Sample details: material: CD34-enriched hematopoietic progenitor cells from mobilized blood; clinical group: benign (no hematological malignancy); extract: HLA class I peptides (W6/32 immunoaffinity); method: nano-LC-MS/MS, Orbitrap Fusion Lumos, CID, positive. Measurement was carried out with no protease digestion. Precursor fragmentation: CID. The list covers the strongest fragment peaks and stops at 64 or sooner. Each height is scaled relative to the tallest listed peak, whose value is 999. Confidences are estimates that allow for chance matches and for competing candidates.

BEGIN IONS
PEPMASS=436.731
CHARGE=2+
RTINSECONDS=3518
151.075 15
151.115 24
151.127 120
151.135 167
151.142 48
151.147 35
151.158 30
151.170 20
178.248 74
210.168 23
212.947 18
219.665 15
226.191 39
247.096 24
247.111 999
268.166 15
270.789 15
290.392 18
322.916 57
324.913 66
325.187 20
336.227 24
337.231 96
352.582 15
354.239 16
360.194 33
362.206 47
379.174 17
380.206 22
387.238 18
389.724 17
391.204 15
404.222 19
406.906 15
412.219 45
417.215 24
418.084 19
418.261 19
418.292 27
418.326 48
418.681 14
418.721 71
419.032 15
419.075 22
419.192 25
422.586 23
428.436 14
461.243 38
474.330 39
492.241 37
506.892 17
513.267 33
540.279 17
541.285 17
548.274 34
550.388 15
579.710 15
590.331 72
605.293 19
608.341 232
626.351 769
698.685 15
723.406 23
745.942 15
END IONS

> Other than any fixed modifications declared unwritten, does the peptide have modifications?
No reportable modification.

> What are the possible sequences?
- GPLGSTIPM [confident]

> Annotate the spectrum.
247.111: y2 +PM
360.194: y3 +I
461.243: y4 +T
548.274: y5 +S
605.293: y6 +G
268.166: b3 +GPL
325.187: b4 +G
412.219: b5 +S
513.267: b6 +T
626.351: b7 +I
723.406: b8 +P
608.341: b7-H2O

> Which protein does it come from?
DAZ-associated protein 2 (DAZAP2, Q15038), residues 81 to 89.

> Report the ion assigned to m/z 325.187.
The signal at m/z 325.187 is annotated b4: the first 4 residues (GPLG), charge 1+.

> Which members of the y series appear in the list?
y2, y3, y4, y5 and y6.

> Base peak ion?
m/z 247.111 is y2: the last 2 residues (PM), charge 1+.